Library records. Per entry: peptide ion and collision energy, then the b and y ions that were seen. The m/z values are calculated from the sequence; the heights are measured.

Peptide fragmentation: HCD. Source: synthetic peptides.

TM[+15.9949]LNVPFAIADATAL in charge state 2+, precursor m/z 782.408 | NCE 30
132.102;11 "y1+"
203.139;23 "y2+"
249.090;39 "b2+"
304.187;10 "y3+"
362.174;16 "b3+"
375.224;3 "y4+"
476.217;36 "b4+"
490.251;2 "y5+"
561.288;7 "y6+"
575.286;100 "b5+"
672.339;7 "b6+"
674.372;3 "y7+"
819.407;13 "b7+"
890.444;67 "b8+"
989.530;11 "y10+"
1003.528;23 "b9+"
1074.565;5 "b10+"
1189.592;3 "b11+"
1260.629;2 "b12+"

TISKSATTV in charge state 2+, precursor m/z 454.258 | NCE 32
118.086;38 "y1+"
215.139;37 "b2+"
219.134;34 "y2+"
302.171;5 "b3+"
320.182;4 "y3+"
478.251;4 "y5+"
588.335;6 "b6+"
606.346;7 "y6+"
689.383;8 "b7+"
693.378;100 "y7+"
790.430;3 "b8+"
806.462;5 "y8+"

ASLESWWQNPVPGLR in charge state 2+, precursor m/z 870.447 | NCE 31
159.076;3 "b2+"
175.119;12 "y1+"
272.160;4 "b3+"
345.224;4 "y3+"
401.203;6 "b4+"
442.277;100 "y4+"
488.235;3 "b5+"
541.346;2 "y5+"
638.398;55 "y6+"
674.314;2 "b6+"
752.441;38 "y7+"
860.394;3 "b7+"
880.500;42 "y8+"
1066.579;52 "y9+"
1252.659;17 "y10+"
1339.691;23 "y11+"
1468.733;6 "y12+"